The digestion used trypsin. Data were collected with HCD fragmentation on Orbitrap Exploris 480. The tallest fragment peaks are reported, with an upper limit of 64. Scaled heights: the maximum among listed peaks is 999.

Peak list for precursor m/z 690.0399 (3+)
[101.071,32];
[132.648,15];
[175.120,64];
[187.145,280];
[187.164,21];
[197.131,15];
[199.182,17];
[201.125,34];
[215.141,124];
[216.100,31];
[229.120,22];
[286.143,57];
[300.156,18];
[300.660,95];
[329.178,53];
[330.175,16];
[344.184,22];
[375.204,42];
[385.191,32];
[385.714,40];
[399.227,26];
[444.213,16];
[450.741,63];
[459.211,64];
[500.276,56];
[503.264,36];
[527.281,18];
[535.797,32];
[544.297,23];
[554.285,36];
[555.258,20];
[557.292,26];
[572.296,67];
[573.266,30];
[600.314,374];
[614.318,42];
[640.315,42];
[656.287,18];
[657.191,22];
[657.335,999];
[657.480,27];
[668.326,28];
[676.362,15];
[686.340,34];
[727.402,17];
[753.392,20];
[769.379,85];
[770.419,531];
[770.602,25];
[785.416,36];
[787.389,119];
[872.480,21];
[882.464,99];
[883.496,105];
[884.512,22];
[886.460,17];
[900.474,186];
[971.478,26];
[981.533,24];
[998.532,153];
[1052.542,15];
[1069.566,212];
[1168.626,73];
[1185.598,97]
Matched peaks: Q immonium 101.071; y1 175.120; a2 187.145; b2-H2O 197.131; internal-LS 201.125; b2 215.141; internal-SQ 216.100; internal-DL 229.120; internal-VAD 286.143; internal-ADI 300.156; y5++ 300.660; b3 344.184; y3 375.204; y7++ 385.714; internal-LVAD 399.227; internal-DLSQ 444.213; b4 459.211; y4 503.264; b5-H2O 554.285; b5 572.296; y5 600.314; y6-NH3 640.315; y6 657.335; y7-NH3 753.392; b7-H2O 769.379; y7 770.419; b7 787.389; a8 872.480; b8-H2O 882.464; y8 883.496; b8 900.474; b9-H2O 981.533; y9 998.532; y10-NH3 1052.542; y10 1069.566; y11 1168.626; b11 1185.598
Peptide candidates:
1) TIEDLSQLVADILGPQAER | secure
Modified residues: none | Monoisotopic mass: 2067.0848 Da | Precursor mass error: +6.3 ppm | Bonds covered: 15 of 18 | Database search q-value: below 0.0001 | Measured neutral mass: 2067.098 Da | Residues the ladder does not order: T1-I2, S6-Q7, A17-E18